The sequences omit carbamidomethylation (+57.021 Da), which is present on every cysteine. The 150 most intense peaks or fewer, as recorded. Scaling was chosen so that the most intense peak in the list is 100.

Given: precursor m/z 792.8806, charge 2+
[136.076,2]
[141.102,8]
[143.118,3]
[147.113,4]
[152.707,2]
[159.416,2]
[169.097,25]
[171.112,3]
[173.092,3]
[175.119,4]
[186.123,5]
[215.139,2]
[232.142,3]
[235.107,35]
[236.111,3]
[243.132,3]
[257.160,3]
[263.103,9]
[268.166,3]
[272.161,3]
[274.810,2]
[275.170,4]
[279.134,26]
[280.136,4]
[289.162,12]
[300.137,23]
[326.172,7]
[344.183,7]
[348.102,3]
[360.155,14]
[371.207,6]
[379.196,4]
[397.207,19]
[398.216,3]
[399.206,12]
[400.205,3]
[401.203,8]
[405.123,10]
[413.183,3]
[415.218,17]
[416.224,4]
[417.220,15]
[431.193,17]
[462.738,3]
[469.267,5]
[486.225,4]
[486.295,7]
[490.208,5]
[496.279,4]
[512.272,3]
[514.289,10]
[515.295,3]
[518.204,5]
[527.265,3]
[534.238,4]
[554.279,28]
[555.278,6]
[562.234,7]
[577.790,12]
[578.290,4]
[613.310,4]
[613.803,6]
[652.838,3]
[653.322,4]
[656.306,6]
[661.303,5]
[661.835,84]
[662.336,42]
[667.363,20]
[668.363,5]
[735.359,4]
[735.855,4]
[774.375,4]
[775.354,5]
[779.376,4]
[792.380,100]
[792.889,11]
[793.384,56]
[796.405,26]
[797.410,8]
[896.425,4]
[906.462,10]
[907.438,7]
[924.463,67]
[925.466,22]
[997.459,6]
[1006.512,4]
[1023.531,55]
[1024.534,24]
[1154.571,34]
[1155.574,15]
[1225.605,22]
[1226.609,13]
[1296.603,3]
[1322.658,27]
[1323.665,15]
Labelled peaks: 175.119 y1+ +R, 232.142 y2+ +G, 289.162 y3+ +G, 417.220 y4+ +Q, 554.279 y5+ +H, 667.363 y6+ +L, 796.405 y7+ +E, 924.463 y8+ +Q, 462.738 y8++, 1023.531 y9+ +V, 512.272 y9++, 1154.571 y10+ +M, 577.790 y10++, 1225.605 y11+ +A, 613.310 y11++, 1322.658 y12+ +P, 661.835 y12++, 263.103 b2+ +DF, 360.155 b3+ +P, 431.193 b4+ +A, 562.234 b5+ +M, 661.303 b6+ +V, 1296.603 b11+, 779.376 y7-NH3+, 906.462 y8-H2O+, 907.438 y8-NH3+, 1006.512 y9-NH3+, 653.322 y12-NH3++, 413.183 b4-H2O+, 235.107 a2+, 534.238 a5+, 141.102 int. PA-CO, 169.097 int. PA, 215.139 int. EL-CO, 243.132 int. EL, 300.137 int. PAM, 399.206 int. PAMV, 527.265 int. PAMVQ, 656.306 int. PAMVQE, 236.111 a2+ M+1, 555.278 y5+ M+1, 578.290 y10++ M+1, 662.336 y12++ M+1, 668.363 y6+ M+1, 797.410 y7+ M+1, 925.466 y8+ M+1, 1024.534 y9+ M+1, 1155.574 y10+ M+1, 1226.609 y11+ M+1, 1323.665 y12+ M+1
Best hit: DFPAMVQELHQGGR (high)
Mods: none; Calculated mass: 1583.7515 Da; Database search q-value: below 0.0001; Protein's organism: Homo sapiens; Precursor neutral mass: 1583.747 Da

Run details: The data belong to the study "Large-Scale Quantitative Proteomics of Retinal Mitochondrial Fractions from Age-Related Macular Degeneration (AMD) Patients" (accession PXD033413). Sampled organism(s): Homo sapiens. Sample conditions: material: retinal pigment epithelium, organelle-enriched fraction; clinical group: early AMD (Minnesota Grading System stage 2). The proteins underwent trypsin digestion. The instrument used was Orbitrap Fusion Lumos.